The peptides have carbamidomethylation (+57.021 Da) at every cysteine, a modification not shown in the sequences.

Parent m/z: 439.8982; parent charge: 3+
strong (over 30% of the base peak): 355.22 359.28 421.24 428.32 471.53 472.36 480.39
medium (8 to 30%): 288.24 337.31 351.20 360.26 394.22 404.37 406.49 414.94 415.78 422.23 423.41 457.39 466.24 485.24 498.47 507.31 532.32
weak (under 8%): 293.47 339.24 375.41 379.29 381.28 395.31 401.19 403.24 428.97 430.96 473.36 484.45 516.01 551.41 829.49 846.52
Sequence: unidentified

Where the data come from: Species sampled: Homo sapiens. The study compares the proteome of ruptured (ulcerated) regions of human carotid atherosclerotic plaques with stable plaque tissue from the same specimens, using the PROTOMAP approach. Conditions of this sample: material: carotid atherosclerotic plaque tissue; clinical group: carotid atherosclerosis; method: SDS-PAGE in-gel tryptic digest, label-free LC-MS/MS; fraction: gel band 3. Protein cleavage by trypsin. These are CID spectra. Fragment tolerance: 0.5 m/z.